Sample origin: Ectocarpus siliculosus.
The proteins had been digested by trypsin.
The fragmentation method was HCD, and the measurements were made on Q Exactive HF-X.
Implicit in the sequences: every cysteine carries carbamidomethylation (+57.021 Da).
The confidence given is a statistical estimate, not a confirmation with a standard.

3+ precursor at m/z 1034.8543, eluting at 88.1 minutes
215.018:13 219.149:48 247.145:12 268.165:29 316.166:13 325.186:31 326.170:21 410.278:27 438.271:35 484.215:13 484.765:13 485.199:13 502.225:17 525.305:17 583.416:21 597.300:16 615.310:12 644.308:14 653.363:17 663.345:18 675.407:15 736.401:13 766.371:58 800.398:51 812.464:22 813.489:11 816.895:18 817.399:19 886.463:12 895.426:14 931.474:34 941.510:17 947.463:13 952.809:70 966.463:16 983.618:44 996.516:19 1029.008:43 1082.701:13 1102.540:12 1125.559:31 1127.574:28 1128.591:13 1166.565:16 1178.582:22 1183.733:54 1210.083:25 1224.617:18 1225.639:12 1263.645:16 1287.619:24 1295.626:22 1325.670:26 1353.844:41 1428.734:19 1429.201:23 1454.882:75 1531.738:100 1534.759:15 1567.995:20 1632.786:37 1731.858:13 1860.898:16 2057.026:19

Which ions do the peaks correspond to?
a2+ 219.149
b2+ 247.145
PGL internal 268.165
PGLG internal 325.186
PVE internal 326.170
PGLGI internal 438.271
PGLGIS internal 525.305
y10++ 644.308
y6+ 675.407
y12++ 766.371
y7+ 812.464
y13++ 816.895
y13++ 13C 817.399
y8+ 941.510
y26+++ 952.809
y17++ 1029.008
y18++ 1102.540
b12-H2O+ 1125.559
y9+ 1127.574
y20++ 1166.565
y21++ 1210.083
y10+ 1287.619
y26++ 1428.734
b26++ 1429.201
y12+ 1531.738
y13+ 1632.786
y14+ 1731.858
y15+ 1860.898
y17+ 2057.026

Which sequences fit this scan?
{"FVPGLGISGAM(+15.99)PVEVTPFCWEHTLNTVK": "confident, 99%"}
Probably co-isolated: ATGSNAITGITVGLETPILIK/2 at m/z 1035.10, with b6+ 502.225, y5+ 583.416, b7+ 615.310, b10+ 886.463, y9+ 983.618, y11+ 1183.733, y13+ 1353.844, y14+ 1454.882